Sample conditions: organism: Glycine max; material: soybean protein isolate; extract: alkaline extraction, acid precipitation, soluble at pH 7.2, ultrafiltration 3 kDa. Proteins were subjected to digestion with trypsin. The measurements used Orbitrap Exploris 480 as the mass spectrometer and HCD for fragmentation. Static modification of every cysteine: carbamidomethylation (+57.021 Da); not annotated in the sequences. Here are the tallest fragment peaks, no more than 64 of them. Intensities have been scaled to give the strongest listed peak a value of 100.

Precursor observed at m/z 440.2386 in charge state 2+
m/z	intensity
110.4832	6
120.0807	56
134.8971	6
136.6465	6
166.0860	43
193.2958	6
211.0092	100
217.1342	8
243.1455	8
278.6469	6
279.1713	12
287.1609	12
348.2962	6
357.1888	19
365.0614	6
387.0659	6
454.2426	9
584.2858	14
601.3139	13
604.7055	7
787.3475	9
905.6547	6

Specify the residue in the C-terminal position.
It is phenylalanine (F).

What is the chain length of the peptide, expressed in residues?
Length: 7 residues.

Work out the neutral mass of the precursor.
That works out to 878.463 Da: (m/z − 1.00728) × 2.

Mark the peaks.
120.08 imm F
166.09 y1
243.15 b2
279.17 y2
357.19 b3
454.24 b4
584.29 b5-17
601.31 b5

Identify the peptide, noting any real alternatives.
NKNPFLF
Probability correct: 99%